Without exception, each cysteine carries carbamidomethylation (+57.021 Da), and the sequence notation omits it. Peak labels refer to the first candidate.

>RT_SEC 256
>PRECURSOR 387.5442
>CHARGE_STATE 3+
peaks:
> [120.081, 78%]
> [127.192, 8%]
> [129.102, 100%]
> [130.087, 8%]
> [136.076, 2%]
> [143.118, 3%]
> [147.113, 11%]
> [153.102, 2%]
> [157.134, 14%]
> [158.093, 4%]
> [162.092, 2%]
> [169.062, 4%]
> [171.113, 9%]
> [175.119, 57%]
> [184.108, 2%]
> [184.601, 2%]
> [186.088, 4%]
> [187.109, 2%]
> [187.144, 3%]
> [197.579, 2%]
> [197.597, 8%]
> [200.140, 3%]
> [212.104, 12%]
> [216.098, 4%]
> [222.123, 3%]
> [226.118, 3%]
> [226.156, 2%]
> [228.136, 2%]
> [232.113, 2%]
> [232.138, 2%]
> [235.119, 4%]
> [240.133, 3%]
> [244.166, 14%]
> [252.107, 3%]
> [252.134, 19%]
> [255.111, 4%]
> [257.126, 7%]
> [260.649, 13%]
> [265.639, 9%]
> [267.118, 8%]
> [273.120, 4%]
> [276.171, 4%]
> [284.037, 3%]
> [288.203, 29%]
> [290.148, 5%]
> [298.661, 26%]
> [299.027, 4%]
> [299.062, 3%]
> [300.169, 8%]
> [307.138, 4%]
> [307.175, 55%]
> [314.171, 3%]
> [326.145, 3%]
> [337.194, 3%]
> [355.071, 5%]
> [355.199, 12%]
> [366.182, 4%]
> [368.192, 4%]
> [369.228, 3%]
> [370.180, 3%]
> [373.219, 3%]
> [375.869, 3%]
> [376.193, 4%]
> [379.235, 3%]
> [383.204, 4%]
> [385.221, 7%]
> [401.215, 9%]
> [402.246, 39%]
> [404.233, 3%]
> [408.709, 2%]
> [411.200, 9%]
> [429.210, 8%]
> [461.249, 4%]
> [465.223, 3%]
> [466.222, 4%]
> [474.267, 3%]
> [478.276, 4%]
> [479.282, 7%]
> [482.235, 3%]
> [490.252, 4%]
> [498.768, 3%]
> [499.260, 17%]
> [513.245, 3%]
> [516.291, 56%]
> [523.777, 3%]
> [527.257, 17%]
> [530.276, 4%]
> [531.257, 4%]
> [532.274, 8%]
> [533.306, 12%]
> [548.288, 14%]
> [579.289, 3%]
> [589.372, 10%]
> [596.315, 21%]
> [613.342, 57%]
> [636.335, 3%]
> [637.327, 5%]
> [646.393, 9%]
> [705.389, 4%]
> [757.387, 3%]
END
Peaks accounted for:
175.119 y1 +R
288.203 y2 +I
402.246 y3 +N
516.291 y4 +N
613.342 y5 +P
307.175 y5++
276.171 b2 +FK
404.233 b3 +Q
461.249 b4 +G
548.288 b5 +S
158.093 y1-NH3
385.221 y3-NH3
499.260 y4-NH3
596.315 y5-NH3
298.661 y5-NH3++
498.768 y9-NH3++
222.123 b4-H2O++
530.276 b5-H2O
531.257 b5-NH3
265.639 b5-H2O++
184.108 int PN-CO
186.088 int QG
200.140 int NI-CO
212.104 int PN
228.136 int NI
255.111 int QGS-H2O
273.120 int QGS
326.145 int PNN
401.215 int KQGS
120.081 imm(F)
Candidate: FKQGSPNNIR
Certainty: secure, 98%
Calculated monoisotopic mass: 1159.6098 Da
Mass error: +0.8 ppm
Backbone bonds with an ion: 8 of 9
Order taken from the database: F1-K2

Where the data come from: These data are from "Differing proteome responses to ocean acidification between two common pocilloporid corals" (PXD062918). Source organism: Stylophora pistillata. Recorded for this sample: material: whole body tissue; treatment: seawater pCO2 ~480 ppm (control); time: 62 days; medium: seawater at 28 C; method: Q Exactive HF, label-free. Protein cleavage by trypsin. Fragmentation technique: HCD.